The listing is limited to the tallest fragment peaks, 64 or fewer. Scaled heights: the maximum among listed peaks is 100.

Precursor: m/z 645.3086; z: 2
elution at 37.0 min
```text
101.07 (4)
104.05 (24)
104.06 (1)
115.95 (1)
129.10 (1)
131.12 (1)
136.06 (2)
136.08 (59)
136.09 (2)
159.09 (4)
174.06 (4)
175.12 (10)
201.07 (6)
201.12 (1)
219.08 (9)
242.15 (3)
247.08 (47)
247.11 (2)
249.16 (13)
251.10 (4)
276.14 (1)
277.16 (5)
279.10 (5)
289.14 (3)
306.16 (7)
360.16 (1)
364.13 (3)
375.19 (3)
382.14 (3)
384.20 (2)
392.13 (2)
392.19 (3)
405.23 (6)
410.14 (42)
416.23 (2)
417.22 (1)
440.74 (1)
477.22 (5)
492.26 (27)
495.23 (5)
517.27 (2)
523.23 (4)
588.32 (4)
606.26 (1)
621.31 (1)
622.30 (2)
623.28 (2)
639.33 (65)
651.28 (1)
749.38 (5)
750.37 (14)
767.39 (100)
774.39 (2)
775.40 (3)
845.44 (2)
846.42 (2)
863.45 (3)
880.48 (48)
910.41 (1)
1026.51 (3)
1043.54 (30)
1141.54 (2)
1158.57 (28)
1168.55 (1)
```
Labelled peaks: 101.07 -> Q immonium | 104.05 -> M immonium | 136.08 -> Y immonium | 175.12 -> y1 | 219.08 -> a2 | 242.15 -> int. LQ | 247.08 -> b2 | 249.16 -> int. YL-CO | 251.10 -> int. DY-CO | 276.14 -> int. QF | 277.16 -> int. YL | 279.10 -> int. DY | 289.14 -> y2-NH3 | 306.16 -> y2 | 375.19 -> y6-H2O²⁺ | 382.14 -> a3 | 384.20 -> y6²⁺ | 392.13 -> b3-H2O | 392.19 -> int. DYL | 405.23 -> y3 | 410.14 -> b3 | 440.74 -> y7²⁺ | 492.26 -> y4 | 495.23 -> a4 | 523.23 -> b4 | 622.30 -> y5-NH3 | 639.33 -> y5 | 651.28 -> b5 | 749.38 -> y6-H2O | 750.37 -> y6-NH3 | 767.39 -> y6 | 863.45 -> y7-NH3 | 880.48 -> y7 | 1026.51 -> y8-NH3 | 1043.54 -> y8 | 1141.54 -> y9-NH3 | 1158.57 -> y9
Assignment: MDYLQFSVMR (high)
Mods: none
Calculated monoisotopic mass: 1288.5944 Da
Mass error: +6.4 ppm
Share of listed intensity explained: 91%
Backbone bonds with an ion: 9 of 9
Protein match: Hydrogenase (C3Y92_00585, A0A4P6HHI9)
Residues whose order the peaks leave open: none

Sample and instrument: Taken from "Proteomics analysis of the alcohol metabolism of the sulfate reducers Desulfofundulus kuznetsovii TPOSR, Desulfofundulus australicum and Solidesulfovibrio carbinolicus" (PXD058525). Sample details: material: cells; genotype: wild type; treatment: electron donor: methanol; dose: 20 mM; medium: sulfate basal medium with cobalt and vitamin B12; time: mid-exponential phase. Digest: trypsin. Instrument = Orbitrap Exploris 480; fragmentation = HCD.